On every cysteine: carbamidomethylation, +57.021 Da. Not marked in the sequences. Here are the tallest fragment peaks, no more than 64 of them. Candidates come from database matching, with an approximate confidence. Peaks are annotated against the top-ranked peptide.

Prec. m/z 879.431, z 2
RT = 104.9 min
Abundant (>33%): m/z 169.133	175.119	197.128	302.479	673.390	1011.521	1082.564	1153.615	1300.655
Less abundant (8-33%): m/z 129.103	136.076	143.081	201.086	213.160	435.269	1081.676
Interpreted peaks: y1 at 175.119 | y3 at 435.269 | y8 at 1011.521 | y9 at 1082.564 | y10 at 1153.615 | y11 at 1300.655 | b2 at 143.081 | internal AE at 201.086 | immonium Y at 136.076
Top candidate: AAEDAFAAGQYLDFLR, strong
Mods: none; Bonds covered: 7 of 15; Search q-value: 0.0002; Stretches of unproven order: E3-A5, G9-D13, F14-L15

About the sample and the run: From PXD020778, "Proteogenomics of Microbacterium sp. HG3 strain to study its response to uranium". Material from Microbacterium sp. was analysed. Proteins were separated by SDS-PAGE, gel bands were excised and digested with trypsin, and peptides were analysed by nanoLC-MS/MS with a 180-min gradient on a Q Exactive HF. Sample conditions: strain: HG3. Protease used: trypsin. The mass spectrometer used for acquisition was Q Exactive HF.